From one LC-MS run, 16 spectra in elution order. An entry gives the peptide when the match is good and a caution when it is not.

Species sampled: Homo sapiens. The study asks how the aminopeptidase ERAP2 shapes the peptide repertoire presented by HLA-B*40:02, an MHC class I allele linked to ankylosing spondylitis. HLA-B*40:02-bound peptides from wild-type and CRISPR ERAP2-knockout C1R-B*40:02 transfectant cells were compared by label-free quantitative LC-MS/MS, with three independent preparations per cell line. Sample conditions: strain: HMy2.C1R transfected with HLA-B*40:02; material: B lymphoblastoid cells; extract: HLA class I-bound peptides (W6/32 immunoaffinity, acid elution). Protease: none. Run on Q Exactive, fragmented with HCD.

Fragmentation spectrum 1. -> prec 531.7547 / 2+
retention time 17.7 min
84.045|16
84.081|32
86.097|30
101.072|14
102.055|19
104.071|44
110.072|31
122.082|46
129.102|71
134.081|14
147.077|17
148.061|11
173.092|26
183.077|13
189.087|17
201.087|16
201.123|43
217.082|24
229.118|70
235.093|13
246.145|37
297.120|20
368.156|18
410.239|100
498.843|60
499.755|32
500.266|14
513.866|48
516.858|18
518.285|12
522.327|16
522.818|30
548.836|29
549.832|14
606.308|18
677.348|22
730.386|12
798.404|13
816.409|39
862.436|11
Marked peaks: y(1)+ +E 148.061, y(2)+ +S 235.093, y(6)+ 606.308, y(7)+ +A 677.348, y(10)+ +GGA 862.436, b(2)+ +EA 201.087, y(2)-H2O+ 217.082, b(2)-H2O+ 183.077, b(4)-H2O+ 297.120, b(5)-H2O+ 368.156, a(1)+ 102.055, a(2)+ 173.092, imm E-H2O 84.045, imm K-NH3 84.081
Peptide: EAGGAAGSKVSE
Confidence: 90%
Could also be: nothing close
Theoretical neutral mass: 1061.4989 Da
Bonds covered: 5 of 11
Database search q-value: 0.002
Organism: Homo sapiens
Residues the ladder does not order: E1-A2, G3-A5, G7-V10

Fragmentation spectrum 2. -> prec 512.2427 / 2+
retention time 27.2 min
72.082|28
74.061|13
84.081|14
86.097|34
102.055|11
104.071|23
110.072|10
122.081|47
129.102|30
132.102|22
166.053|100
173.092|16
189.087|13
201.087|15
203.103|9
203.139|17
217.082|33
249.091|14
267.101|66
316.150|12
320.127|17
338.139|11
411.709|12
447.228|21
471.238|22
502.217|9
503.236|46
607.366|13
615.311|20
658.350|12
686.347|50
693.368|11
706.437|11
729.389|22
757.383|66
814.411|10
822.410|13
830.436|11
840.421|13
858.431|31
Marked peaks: y(1)+ +M[+15.9949] 166.053, y(2)+ +T 267.101, y(3)+ +A 338.139, b(5)+ 615.311, b(6)+ +A 686.347, b(7)+ +A 757.383, b(8)+ +T 858.431, y(2)-CH4SO+ 203.103, y(2)-H2O+ 249.091, y(3)-H2O+ 320.127, b(8)-H2O+ 840.421, a(6)+ 658.350, a(7)+ 729.389, a(8)+ 830.436, parent-H2O++ 503.236, int. AT 173.092, int. DT-CO 189.087, int. DT 217.082, imm T 74.061, imm L/I 86.097, imm E 102.055
Peptide: RDTELAATM[+15.9949]
Confidence: 99%
Could also be: nothing close
Theoretical neutral mass: 1022.4703 Da
Bonds covered: 4 of 8
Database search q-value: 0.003
Organism: Homo sapiens
Residues the ladder does not order: R1-L5

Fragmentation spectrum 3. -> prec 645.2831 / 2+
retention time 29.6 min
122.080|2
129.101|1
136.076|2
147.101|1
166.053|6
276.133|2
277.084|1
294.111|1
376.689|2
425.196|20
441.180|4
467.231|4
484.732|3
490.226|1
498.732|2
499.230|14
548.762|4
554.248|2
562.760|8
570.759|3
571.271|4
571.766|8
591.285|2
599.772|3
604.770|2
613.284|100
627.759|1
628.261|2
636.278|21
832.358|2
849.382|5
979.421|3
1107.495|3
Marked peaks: y(1)+ +M[+15.9949] 166.053, y(2)+ +Q 294.111, y(3)+ +F 441.180, y(7)++ 499.230, b(6)+ 849.382, b(6)++ 425.196, b(7)++ +F 498.732, b(8)++ +Q 562.760, y(2)-NH3+ 277.084, y(7)-CH4SO++ 467.231, b(6)-NH3+ 832.358, b(7)-NH3+ 979.421, b(8)-NH3+ 1107.495, b(8)-NH3++ 554.248, parent-CH4SO++ 613.284, parent-H2O++ 636.278, imm Y 136.076
Peptide: YERREDFQM[+15.9949]
Confidence: 99%
Could also be: nothing close
Theoretical neutral mass: 1288.5506 Da
Bonds covered: 4 of 8
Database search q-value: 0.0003
Organism: Homo sapiens
Residues the ladder does not order: Y1-E2, R3-D6

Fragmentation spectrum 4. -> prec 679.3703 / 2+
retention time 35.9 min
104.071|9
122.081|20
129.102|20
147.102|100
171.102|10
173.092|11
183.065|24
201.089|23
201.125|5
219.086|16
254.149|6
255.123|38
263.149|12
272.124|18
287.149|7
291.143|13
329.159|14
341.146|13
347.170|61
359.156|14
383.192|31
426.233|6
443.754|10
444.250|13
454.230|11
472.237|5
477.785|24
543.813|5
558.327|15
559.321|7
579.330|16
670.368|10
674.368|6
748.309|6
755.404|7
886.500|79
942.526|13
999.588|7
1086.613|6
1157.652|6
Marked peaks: y(8)+ 886.500, y(8)++ 443.754, y(9)+ +L 999.588, y(10)+ +S 1086.613, y(10)++ 543.813, y(11)+ +A 1157.652, y(11)++ 579.330, b(2)+ +AE 201.089, b(3)+ +A 272.124, b(4)+ +S 359.156, b(5)+ +L 472.237, b(4)-H2O+ 341.146, b(5)-H2O+ 454.230, a(2)+ 173.092, parent-H2O++ 670.368
Peptide: AEASLPEKKGNTL
Confidence: 90%
Could also be: nothing close
Theoretical neutral mass: 1356.7249 Da
Bonds covered: 4 of 12
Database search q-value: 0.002
Organism: Homo sapiens
Residues the ladder does not order: A1-E2, P6-L13

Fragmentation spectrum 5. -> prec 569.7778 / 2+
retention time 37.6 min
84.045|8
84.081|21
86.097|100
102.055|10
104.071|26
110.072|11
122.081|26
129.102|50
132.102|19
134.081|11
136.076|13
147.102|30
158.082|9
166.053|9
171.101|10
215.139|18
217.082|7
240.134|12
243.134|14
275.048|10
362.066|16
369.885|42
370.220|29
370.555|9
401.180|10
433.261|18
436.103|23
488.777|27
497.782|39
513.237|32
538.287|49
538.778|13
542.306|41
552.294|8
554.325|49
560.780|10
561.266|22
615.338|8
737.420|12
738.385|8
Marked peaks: y(1)+ +I 132.102, y(6)+ 738.385, b(3)+ +RED 401.180, y(2)-H2O+ 215.139, parent-H2O++ 560.780, parent-NH3++ 561.266, imm E-H2O 84.045, imm L/I 86.097, imm E 102.055, imm Y 136.076
Peptide: REDEGRYTI
Confidence: 80%
Could also be: nothing close

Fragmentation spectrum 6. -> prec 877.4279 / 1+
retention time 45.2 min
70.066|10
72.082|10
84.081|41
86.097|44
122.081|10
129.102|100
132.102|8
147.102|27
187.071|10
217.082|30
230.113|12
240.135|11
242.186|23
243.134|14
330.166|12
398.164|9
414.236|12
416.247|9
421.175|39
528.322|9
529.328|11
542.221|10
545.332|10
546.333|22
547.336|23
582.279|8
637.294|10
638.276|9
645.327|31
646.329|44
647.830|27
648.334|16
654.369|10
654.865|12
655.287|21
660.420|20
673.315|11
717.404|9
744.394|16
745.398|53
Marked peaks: b(2)+ +GE 187.071, b(7)+ 673.315, b(4)-H2O+ 398.164, b(6)-H2O+ 542.221, imm V 72.082, imm L/I 86.097
Peptide: GETQGSLSV
Confidence: 90%
Could also be: nothing close
Theoretical neutral mass: 876.4189 Da
Bonds covered: 2 of 8
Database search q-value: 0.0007
Organism: Homo sapiens
Residues the ladder does not order: G1-E2, T3-L7, S8-V9

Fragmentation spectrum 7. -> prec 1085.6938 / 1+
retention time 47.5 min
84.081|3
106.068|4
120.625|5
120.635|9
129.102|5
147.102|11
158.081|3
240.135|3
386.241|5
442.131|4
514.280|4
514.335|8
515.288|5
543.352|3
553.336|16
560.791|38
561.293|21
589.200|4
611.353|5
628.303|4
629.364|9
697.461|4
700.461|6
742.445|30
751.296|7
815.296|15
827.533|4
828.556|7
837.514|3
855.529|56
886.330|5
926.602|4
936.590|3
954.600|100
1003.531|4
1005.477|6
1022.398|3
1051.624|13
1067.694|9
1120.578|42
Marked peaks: y(6)+ 700.461, y(7)+ +K 828.556, b(3)+ +KEK 386.241, b(4)+ +K 514.335, b(5)+ +D 629.364, b(6)+ +I 742.445, b(7)+ +L 855.529, b(8)+ +V 954.600, b(5)-H2O+ 611.353, b(7)-H2O+ 837.514, b(8)-H2O+ 936.590, a(7)+ 827.533, a(8)+ 926.602, imm K-NH3 84.081
Peptide: KEKKDILVL
Confidence: 99%
Could also be: nothing close
Theoretical neutral mass: 1084.6856 Da
Bonds covered: 7 of 8
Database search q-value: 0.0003
Organism: Homo sapiens
Residues the ladder does not order: K1-E2

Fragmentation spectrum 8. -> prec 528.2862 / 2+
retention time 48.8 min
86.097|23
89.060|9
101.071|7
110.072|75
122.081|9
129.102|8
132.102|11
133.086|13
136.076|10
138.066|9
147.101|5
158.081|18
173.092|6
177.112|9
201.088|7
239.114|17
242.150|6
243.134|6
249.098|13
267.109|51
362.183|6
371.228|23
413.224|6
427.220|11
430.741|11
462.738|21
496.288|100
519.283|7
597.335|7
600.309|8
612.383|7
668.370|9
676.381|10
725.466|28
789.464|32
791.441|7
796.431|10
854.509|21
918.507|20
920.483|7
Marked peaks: y(1)+ +L 132.102, y(6)+ 676.381, y(7)+ +I 789.464, y(8)+ +E 918.507, b(2)+ +HE 267.109, b(7)++ 427.220, b(8)++ +A 462.738, y(6)-CH4SO+ 612.383, y(7)-CH4SO+ 725.466, y(8)-CH4SO+ 854.509, b(2)-H2O+ 249.098, b(3)-H2O+ 362.183, a(2)+ 239.114, parent-CH4SO++ 496.288, parent-H2O++ 519.283, int. EI 243.134, imm L/I 86.097, imm H 110.072
Peptide: HEIGRM[+15.9949]LAL
Confidence: 99%
Could also be: nothing close
Theoretical neutral mass: 1054.5594 Da
Bonds covered: 5 of 8
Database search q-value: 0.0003
Organism: Homo sapiens
Residues the ladder does not order: G4-L7

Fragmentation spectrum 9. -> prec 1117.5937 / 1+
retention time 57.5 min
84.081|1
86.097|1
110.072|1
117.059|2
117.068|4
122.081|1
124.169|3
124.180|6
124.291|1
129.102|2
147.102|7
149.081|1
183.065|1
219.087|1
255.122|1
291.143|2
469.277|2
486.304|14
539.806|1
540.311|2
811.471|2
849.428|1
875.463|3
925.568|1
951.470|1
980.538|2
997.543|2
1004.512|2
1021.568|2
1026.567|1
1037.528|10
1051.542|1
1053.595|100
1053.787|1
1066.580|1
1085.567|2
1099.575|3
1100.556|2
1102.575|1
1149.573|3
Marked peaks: y(4)+ 486.304, y(7)+ +M[+15.9949]IE 875.463, y(8)+ +E 1004.512, y(4)-NH3+ 469.277, y(7)-CH4SO+ 811.471, parent-CH4SO+ 1053.595, parent-H2O+ 1099.575, parent-NH3+ 1100.556, imm L/I 86.097
Peptide: LEM[+15.9949]IEPRTL
Confidence: 90%
Could also be: nothing close
Theoretical neutral mass: 1116.5849 Da
Bonds covered: 3 of 8
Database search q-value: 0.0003
Organism: Homo sapiens
Residues the ladder does not order: M3-E5, P6-L9

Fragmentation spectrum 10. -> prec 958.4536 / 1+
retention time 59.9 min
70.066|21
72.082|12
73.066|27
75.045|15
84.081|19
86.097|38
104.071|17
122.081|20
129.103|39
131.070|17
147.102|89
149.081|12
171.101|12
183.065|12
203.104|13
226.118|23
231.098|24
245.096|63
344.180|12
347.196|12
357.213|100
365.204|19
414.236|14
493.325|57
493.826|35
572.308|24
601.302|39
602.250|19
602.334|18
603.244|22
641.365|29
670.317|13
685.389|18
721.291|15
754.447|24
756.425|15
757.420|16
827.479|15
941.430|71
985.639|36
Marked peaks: y(3)+ +PQL 357.213, y(5)+ +PM[+15.9949] 601.302, b(5)+ 602.250, parent-NH3+ 941.430, imm P 70.066, imm L/I 86.097
Peptide: LEDPM[+15.9949]PQL
Confidence: 90%
Could also be: nothing close
Theoretical neutral mass: 957.4477 Da
Bonds covered: 2 of 7
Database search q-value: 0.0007
Organism: Homo sapiens
Residues the ladder does not order: L1-D3, P4-M5, P6-L8

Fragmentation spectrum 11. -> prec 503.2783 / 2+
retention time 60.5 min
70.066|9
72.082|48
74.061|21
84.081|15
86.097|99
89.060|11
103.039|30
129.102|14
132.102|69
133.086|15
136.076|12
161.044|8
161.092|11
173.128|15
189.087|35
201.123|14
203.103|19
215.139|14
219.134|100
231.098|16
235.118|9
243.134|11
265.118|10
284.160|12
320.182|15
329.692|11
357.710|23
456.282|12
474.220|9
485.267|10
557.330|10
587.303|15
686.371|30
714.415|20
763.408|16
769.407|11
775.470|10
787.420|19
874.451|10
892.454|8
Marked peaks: y(1)+ +L 132.102, y(2)+ +S 219.134, y(3)+ +T 320.182, b(2)+ +TE 231.098, b(4)+ +KD 474.220, b(5)+ +L 587.303, b(6)+ +V 686.371, b(7)+ +T 787.420, b(8)+ +S 874.451, y(2)-H2O+ 201.123, b(7)-H2O+ 769.407, a(1)+ 74.061, a(2)+ 203.103, int. TS-CO 161.092, int. TS 189.087, int. KDLV 456.282, imm V 72.082, imm K-NH3 84.081, imm L/I 86.097
Peptide: TEKDLVTSL
Confidence: 99%
Could also be: nothing close
Theoretical neutral mass: 1004.5390 Da
Bonds covered: 6 of 8
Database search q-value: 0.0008
Organism: Homo sapiens
Residues the ladder does not order: T1-E2, K3-D4

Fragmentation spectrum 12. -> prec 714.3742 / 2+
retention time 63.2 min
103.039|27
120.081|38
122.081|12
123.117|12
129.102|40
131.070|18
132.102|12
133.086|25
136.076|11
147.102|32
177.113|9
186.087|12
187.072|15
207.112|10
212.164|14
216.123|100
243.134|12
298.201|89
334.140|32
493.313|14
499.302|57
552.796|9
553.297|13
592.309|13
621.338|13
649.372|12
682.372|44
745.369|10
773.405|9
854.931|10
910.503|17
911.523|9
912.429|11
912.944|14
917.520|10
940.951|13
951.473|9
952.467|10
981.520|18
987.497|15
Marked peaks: y(1)+ +L 132.102, y(6)+ 649.372, y(9)+ +GM[+15.9949]K 981.520, y(11)++ +FL 621.338, b(2)+ +GE 187.072, b(3)+ +F 334.140, y(2)-NH3+ 243.134, y(9)-CH4SO+ 917.520, parent-CH4SO++ 682.372, imm F 120.081
Peptide: GEFLGM[+15.9949]KGFKGQL
Confidence: 90%
Could also be: nothing close
Theoretical neutral mass: 1426.7279 Da
Bonds covered: 5 of 12
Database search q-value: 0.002
Organism: Homo sapiens
Residues the ladder does not order: G1-E2, G5-K7, G8-Q12

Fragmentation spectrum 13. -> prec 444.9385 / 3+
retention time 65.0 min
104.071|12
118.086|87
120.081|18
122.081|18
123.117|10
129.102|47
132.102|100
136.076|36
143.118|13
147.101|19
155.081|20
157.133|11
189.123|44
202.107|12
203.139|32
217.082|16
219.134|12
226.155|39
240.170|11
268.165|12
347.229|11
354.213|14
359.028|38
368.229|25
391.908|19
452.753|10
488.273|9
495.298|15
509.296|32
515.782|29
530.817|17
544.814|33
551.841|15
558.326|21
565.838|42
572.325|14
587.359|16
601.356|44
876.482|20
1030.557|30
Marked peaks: y(1)+ +L 132.102, y(2)+ +A 203.139, b(7)++ 452.753, b(8)++ +I 509.296, b(9)++ +L 565.838, b(10)++ +A 601.356, imm F 120.081
Peptide: REKQSKFILAL
Confidence: 90%
Could also be: nothing close
Theoretical neutral mass: 1331.7925 Da
Bonds covered: 4 of 10
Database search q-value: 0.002
Organism: Homo sapiens
Residues the ladder does not order: R1-F7

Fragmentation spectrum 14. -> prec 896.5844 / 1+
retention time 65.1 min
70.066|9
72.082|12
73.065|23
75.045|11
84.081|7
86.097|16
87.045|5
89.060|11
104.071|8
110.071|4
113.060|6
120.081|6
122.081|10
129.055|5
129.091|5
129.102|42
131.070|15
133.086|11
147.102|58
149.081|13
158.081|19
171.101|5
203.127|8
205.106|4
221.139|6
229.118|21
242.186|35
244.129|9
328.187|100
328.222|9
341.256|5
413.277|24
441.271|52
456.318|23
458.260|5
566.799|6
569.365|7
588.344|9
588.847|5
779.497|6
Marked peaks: y(3)+ +PLV 328.222, y(4)+ +K 456.318, b(2)+ +VE 229.118, b(3)+ +V 328.187, b(4)+ +I 441.271, b(5)+ +K 569.365, b(7)+ +PL 779.497, a(4)+ 413.277, int. IK 242.186, int. VIK 341.256, imm P 70.066, imm V 72.082, imm K-NH3 84.081, imm L/I 86.097
Peptide: VEVIKPLV
Confidence: 99%
Could also be: nothing close
Theoretical neutral mass: 895.5743 Da
Bonds covered: 5 of 7
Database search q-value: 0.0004
Organism: Homo sapiens
Residues the ladder does not order: V1-E2, P6-L7

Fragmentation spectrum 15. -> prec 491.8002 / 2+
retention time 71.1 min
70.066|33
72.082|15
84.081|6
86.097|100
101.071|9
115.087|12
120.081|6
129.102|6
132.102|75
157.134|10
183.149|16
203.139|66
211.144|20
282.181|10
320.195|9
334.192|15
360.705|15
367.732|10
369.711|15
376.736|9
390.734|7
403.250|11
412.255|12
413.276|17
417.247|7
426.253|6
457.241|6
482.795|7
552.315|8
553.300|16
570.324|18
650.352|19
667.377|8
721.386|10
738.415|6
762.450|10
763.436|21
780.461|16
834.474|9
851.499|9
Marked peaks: y(1)+ +L 132.102, y(2)+ +A 203.139, y(4)+ +PL 413.276, b(4)+ 457.241, b(5)+ +I 570.324, b(6)+ +P 667.377, b(6)++ 334.192, b(7)+ +L 780.461, b(7)++ 390.734, b(8)+ +A 851.499, b(8)++ 426.253, b(5)-H2O+ 552.315, b(5)-NH3+ 553.300, b(6)-NH3+ 650.352, b(7)-H2O+ 762.450, b(7)-NH3+ 763.436, b(8)-NH3+ 834.474, b(8)-H2O++ 417.247, a(1)+ 101.071, parent-H2O++ 482.795, int. IP-CO 183.149, int. IP 211.144, int. AIP 282.181, imm P 70.066, imm K-NH3 84.081, imm L/I 86.097
Peptide: QEKAIPLAL
Confidence: 99%
Could also be: nothing close
Theoretical neutral mass: 981.5859 Da
Bonds covered: 5 of 8
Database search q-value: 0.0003
Organism: Homo sapiens
Residues the ladder does not order: Q1-A4

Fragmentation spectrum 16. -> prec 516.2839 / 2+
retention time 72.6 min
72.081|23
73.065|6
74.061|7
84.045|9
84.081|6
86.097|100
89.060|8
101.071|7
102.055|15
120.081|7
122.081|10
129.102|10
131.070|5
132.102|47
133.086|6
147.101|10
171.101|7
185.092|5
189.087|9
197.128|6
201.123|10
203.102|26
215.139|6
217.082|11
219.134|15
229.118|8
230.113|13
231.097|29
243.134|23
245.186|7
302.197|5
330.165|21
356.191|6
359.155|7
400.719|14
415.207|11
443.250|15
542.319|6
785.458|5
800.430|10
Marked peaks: y(1)+ +I 132.102, b(2)+ +TE 231.097, b(3)+ +V 330.165, b(4)+ +L 443.250, b(5)+ +V 542.319, y(2)-H2O+ 243.134, a(1)+ 74.061, a(2)+ 203.102, int. VT 201.123, int. EV 229.118, int. TQ 230.113, int. TQE 359.155, imm V 72.081, imm E-H2O 84.045, imm L/I 86.097, imm Q 101.071, imm E 102.055
Peptide: TEVLVTQEI
Confidence: 99%
Could also be: nothing close
Theoretical neutral mass: 1030.5546 Da
Bonds covered: 5 of 8
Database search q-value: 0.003
Organism: Homo sapiens
Residues the ladder does not order: T1-E2, T6-E8